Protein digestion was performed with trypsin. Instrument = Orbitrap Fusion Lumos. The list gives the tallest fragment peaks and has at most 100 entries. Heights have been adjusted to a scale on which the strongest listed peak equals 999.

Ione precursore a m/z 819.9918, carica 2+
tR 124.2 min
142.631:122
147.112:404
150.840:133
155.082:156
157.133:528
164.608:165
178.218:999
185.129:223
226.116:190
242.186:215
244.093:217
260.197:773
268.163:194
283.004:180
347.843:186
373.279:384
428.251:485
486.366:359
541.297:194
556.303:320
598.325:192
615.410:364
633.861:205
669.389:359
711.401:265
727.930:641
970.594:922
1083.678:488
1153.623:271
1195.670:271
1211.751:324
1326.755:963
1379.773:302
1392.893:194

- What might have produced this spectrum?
  ALKDQINQLELLLK (confidence 99%)

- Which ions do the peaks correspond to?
  1326.755 -> y11 | 970.594 -> y8 | 260.197 -> y2 | 727.930 -> y12 2+ | 157.133 -> a2 | 1083.678 -> y9 | 428.251 -> b4 | 147.112 -> y1 | 373.279 -> y3 | 615.410 -> y5 | 486.366 -> y4 | 669.389 -> b6 | 1211.751 -> y10 | 556.303 -> b5 | 1379.773 -> b12 | 1153.623 -> b10 | 185.129 -> b2 | 244.093 -> DQ internal | 242.186 -> y2-H2O | 633.861 -> b11 2+

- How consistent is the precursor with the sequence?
  The calculated m/z equals 819.9931; accordingly, the error equals -1.6 ppm.

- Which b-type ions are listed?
  b2, b4, b5, b6, b10, b11 and b12.

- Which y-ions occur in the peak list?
  y1, y2, y3, y4, y5, y8, y9, y10, y11 and y12.